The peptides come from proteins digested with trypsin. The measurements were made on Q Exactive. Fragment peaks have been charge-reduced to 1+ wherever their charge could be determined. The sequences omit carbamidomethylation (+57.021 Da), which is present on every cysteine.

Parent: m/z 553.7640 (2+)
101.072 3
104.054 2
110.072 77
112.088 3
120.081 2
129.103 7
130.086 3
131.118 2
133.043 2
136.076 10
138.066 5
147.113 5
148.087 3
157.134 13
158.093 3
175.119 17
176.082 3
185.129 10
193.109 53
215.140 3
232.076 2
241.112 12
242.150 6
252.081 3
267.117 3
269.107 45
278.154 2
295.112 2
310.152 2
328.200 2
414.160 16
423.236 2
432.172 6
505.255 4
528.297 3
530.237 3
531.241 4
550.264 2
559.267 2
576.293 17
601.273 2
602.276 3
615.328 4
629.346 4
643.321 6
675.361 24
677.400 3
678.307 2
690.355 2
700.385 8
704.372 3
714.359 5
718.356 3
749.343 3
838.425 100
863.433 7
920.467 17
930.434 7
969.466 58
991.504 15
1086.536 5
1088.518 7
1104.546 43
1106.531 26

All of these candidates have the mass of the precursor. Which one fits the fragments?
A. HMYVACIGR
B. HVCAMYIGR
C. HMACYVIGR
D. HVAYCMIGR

Option A, HMYVACIGR. Ion types: b and y; matched: 10 for A, 2 for B, 4 for C and 2 for D.

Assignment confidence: 99%
Assigned peaks: 175.12 is y(1)+ | 505.26 is y(4)+ | 576.29 is y(5)+ | 675.36 is y(6)+ | 838.43 is y(7)+ | 969.47 is y(8)+ | 269.11 is b(2)+ | 432.17 is b(3)+ | 531.24 is b(4)+ | 602.28 is b(5)+ | 158.09 is y(1)-NH3+ | 328.20 is y(3)-NH3+ | 559.27 is y(5)-NH3+ | 414.16 is b(3)-H2O+ | 241.11 is a(2)+ | 1106.53 is prec+ | 232.08 is int AC | 267.12 is int MY-CO | 295.11 is int MY | 104.05 is M immonium | 110.07 is H immonium | 112.09 is R-NH3 immonium | 133.04 is C(cam) immonium | 136.08 is Y immonium